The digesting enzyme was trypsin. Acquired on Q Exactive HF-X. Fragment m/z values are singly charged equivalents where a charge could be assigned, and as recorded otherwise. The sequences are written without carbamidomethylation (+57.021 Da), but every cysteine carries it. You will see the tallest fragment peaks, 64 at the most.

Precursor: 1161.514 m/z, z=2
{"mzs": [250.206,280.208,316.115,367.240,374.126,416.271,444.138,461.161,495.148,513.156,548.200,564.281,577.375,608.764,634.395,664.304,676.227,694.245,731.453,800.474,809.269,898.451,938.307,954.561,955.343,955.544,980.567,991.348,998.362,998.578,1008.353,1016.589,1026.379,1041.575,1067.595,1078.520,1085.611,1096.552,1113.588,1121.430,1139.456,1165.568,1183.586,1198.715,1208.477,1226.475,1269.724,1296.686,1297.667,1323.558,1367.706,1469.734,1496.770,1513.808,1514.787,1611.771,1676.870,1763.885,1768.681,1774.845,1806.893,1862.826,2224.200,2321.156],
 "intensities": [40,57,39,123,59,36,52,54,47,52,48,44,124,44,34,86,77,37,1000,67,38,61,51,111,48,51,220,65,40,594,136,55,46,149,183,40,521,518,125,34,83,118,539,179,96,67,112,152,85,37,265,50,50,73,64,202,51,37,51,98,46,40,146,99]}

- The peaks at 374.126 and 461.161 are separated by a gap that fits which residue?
  Here the gap is 87.035, a match for serine (S) with its residue mass of 87.032.

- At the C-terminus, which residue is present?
  R, that is, arginine.

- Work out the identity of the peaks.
  280.208 y2 | 316.115 internal DEA | 367.240 y3 | 374.126 b4 | 444.138 b5-NH3 | 461.161 b5 | 548.200 b6 | 577.375 y5 | 634.395 y6 | 694.245 b7-NH3 | 731.453 y7 | 800.474 y8-H3PO4 | 809.269 b8-NH3 | 898.451 y8 | 938.307 b9-NH3 | 955.343 b9 | 998.578 y10-H3PO4 | 1008.353 b10-H2O | 1026.379 b10 | 1078.520 y10-H2O | 1085.611 y11-H3PO4 | 1096.552 y10 | 1121.430 b11-H2O | 1139.456 b11 | 1165.568 y11-H2O | 1183.586 y11 | 1208.477 b12-H2O | 1226.475 b12 | 1269.724 y13-H3PO4 | 1296.686 y12 | 1323.558 b13 | 1367.706 y13 | 1496.770 y14 | 1513.808 y15-H3PO4 | 1611.771 y15 | 1676.870 y16-H3PO4 | 1763.885 y17-H3PO4 | 1774.845 y16

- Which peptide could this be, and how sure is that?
  GSDNSSYDEALSPTS[+79.9663]PGPLSVR[+6.0201]
Est. probability: 99%